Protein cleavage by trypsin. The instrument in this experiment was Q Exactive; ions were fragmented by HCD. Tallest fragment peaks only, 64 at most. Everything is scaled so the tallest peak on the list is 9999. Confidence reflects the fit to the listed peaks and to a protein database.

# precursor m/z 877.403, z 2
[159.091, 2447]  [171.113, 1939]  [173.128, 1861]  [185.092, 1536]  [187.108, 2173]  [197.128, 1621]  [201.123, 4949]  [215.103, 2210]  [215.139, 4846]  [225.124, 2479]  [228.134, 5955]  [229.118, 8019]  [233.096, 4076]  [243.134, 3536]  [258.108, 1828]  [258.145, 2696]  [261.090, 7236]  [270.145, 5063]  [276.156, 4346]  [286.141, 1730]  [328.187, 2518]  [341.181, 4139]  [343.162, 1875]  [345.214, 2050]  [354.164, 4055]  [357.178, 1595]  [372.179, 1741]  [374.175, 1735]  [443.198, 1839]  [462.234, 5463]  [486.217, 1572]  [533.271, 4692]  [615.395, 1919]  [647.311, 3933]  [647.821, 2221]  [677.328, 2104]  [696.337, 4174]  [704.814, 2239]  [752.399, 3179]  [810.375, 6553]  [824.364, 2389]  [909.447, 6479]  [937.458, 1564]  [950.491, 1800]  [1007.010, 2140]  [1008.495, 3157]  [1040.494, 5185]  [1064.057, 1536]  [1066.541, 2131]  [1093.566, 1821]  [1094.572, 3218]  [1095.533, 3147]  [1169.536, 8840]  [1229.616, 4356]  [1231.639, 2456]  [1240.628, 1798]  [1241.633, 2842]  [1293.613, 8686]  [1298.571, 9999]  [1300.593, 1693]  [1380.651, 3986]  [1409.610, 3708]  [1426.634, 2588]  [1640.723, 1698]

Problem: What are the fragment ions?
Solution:
ion	m/z
y2 +EK	276.156
y3 +W	462.234
y4 +A	533.271
y5 +Y	696.337
y6 +N	810.375
y7 +V	909.447
y8 +M	1040.494
y9 +E	1169.536
y10 +E	1298.571
y11 +Q	1426.634
y13 +DV	1640.723
b2 +ID	229.118
b3 +V	328.187
y2-H2O	258.145
y11-NH3	1409.610
y11-H2O++	704.814
a2	201.123
int DVQ	343.162
int VQE	357.178
int VQEE	486.217
W immonium	159.091

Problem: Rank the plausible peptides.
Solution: IDVQEEMVNYAWEK
Posterior probability: 0.90

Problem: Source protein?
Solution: Methyltransferase domain-containing protein (aq_1457, O67440), residues 66 to 79.

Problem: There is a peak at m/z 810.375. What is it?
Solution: m/z 810.375 = y6; the last 6 residues (NYAWEK), charge 1+.